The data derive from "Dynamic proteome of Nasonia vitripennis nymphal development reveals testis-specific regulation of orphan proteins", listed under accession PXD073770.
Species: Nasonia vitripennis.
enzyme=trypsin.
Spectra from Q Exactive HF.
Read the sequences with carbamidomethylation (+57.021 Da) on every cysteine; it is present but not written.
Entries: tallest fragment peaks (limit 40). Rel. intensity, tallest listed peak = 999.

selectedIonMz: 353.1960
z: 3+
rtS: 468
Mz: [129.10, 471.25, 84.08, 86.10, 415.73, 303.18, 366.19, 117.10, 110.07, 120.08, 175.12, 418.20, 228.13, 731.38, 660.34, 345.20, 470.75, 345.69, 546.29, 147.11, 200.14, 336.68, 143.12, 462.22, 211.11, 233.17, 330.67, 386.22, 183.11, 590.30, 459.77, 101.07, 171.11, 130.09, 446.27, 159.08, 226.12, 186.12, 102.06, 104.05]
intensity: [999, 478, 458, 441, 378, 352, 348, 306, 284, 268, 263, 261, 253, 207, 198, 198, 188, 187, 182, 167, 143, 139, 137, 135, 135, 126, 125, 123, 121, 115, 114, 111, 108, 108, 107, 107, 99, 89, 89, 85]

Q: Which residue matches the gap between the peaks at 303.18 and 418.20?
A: The interval measures 115.02 and matches aspartate (D), residue mass 115.03.

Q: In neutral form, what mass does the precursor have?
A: In daltons, 1056.566, from (m/z − 1.00728) × 3.

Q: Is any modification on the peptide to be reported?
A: No, none to report.

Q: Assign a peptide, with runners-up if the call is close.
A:
* VQVANKDGAR | 99%

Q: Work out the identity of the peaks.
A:
- 84.08: imm(K-NH3)
- 101.07: imm(Q)
- 143.12: int(VA-CO)
- 171.11: int(VA)
- 175.12: y1
- 200.14: a2
- 211.11: b2-NH3
- 228.13: b2
- 303.18: y3
- 330.67: y6²⁺
- 366.19: y7²⁺
- 415.73: y8²⁺
- 418.20: y4
- 470.75: y9-H2O²⁺
- 471.25: y9-NH3²⁺
- 660.34: y6
- 731.38: y7